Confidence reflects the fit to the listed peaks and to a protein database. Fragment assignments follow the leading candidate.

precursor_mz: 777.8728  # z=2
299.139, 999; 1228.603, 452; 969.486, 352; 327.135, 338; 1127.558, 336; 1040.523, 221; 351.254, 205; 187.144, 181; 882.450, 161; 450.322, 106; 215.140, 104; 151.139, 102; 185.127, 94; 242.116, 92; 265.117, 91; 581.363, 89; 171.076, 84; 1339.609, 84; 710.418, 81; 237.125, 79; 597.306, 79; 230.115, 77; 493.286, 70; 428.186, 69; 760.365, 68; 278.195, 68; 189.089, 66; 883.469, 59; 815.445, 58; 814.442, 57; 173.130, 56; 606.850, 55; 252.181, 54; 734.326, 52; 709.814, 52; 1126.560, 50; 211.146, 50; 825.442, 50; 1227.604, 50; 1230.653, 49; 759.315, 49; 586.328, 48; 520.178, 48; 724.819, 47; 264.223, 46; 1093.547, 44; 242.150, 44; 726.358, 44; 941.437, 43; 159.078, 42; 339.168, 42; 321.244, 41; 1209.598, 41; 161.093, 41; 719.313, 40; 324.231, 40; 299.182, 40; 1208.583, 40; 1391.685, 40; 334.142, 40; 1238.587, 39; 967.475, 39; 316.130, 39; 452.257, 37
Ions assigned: 151.14: y1 +K(+4.03), 264.22: y2 +L, 351.25: y3 +S, 450.32: y4 +V, 581.36: y5 +M, 710.42: y6 +E, 825.44: y7 +D, 882.45: y8 +G, 969.49: y9 +S, 1040.52: y10 +A, 1127.56: y11 +S, 1228.60: y12 +T, 1391.69: y13 +Y, 327.14: b2 +YY, 428.19: b3 +T, 299.14: a2, 159.08: internal-SA, 161.09: internal-TS-CO, 171.08: internal-TS-H2O, 189.09: internal-TS, 237.13: internal-YT-CO, 265.12: internal-YT
Assignment: YYTSASGDEMVSLK(+4.03) (99%)
Formula: C67H99[2H]4N15O25S
Mass error: +5.7 ppm
Matched intensity: 63%
Protein: Heat shock protein HSP 90-alpha (HSP90AA1, P07900)
Precursor neutral mass: 1553.731 Da
Residues whose order the peaks leave open: none

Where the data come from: The sample originates from Homo sapiens. Sample conditions: strain: HAP1; material: cells; dose: 5 µM; time: 4 hours; extract: diGly (ubiquitin remnant) peptide enrichment. The proteins had been digested by trypsin. MS2 spectra: HCD, acquired on Q Exactive Plus.